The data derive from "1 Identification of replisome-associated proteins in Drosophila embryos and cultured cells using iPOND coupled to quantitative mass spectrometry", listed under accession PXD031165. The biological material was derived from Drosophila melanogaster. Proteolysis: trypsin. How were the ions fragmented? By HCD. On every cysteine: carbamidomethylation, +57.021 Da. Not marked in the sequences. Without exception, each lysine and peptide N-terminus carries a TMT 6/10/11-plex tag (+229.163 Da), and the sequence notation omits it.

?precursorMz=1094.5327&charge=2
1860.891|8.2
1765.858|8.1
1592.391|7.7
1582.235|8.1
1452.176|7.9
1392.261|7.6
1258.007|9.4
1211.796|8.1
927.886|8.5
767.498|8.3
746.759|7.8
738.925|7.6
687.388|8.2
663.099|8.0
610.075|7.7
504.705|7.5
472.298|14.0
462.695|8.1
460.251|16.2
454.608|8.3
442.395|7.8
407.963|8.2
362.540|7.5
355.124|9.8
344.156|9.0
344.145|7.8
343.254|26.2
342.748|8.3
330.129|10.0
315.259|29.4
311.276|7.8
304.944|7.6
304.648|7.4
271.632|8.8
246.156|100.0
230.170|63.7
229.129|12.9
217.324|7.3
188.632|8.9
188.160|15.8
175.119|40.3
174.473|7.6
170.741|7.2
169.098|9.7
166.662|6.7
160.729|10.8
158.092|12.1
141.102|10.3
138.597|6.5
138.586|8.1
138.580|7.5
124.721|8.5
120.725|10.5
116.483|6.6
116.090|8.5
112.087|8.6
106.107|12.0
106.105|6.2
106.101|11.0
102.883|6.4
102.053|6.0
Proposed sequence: IETNSEPAVEDQADVDAR
Est. probability: 90%
Close rivals: n/a
Elemental formula: C87[13C]4H147N24[15N]O37 | Calculated monoisotopic mass: 2187.0494 Da | Share of listed intensity explained: 48% | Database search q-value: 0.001 | Protein match: Cell division cycle 5, isoform A (Cdc5, Q9W0R0) | Protein positions: 506-523 | Precursor neutral mass: 2187.051 Da | Residues the ladder does not order: T3-N4, S5-D14, V15-D16
Peak identities:
1860.891|8.2 <unassigned>
1765.858|8.1 <unassigned>
1592.391|7.7 <unassigned>
1582.235|8.1 <unassigned>
1452.176|7.9 <unassigned>
1392.261|7.6 <unassigned>
1258.007|9.4 <unassigned>
1211.796|8.1 <unassigned>
927.886|8.5 <unassigned>
767.498|8.3 <unassigned>
746.759|7.8 <unassigned>
738.925|7.6 <unassigned>
687.388|8.2 <b4>
663.099|8.0 <unassigned>
610.075|7.7 <unassigned>
504.705|7.5 <unassigned>
472.298|14.0 <b2>
462.695|8.1 <unassigned>
460.251|16.2 <y4>
454.608|8.3 <unassigned>
442.395|7.8 <unassigned>
407.963|8.2 <unassigned>
362.540|7.5 <unassigned>
355.124|9.8 <unassigned>
344.156|9.0 <y3-NH3>
344.145|7.8 <int(VED)>
343.254|26.2 <b1>
342.748|8.3 <unassigned>
330.129|10.0 <int(DVD)>
315.259|29.4 <a1>
311.276|7.8 <unassigned>
304.944|7.6 <unassigned>
304.648|7.4 <unassigned>
271.632|8.8 <unassigned>
246.156|100.0 <y2>
230.170|63.7 <cleaved tag>
229.129|12.9 <y2-NH3>
217.324|7.3 <unassigned>
188.632|8.9 <unassigned>
188.160|15.8 <unassigned>
175.119|40.3 <y1>
174.473|7.6 <unassigned>
170.741|7.2 <unassigned>
169.098|9.7 <unassigned>
166.662|6.7 <unassigned>
160.729|10.8 <unassigned>
158.092|12.1 <y1-NH3>
141.102|10.3 <unassigned>
138.597|6.5 <unassigned>
138.586|8.1 <unassigned>
138.580|7.5 <unassigned>
124.721|8.5 <unassigned>
120.725|10.5 <unassigned>
116.483|6.6 <unassigned>
116.090|8.5 <unassigned>
112.087|8.6 <immonium R-NH3>
106.107|12.0 <unassigned>
106.105|6.2 <unassigned>
106.101|11.0 <unassigned>
102.883|6.4 <unassigned>
102.053|6.0 <unassigned>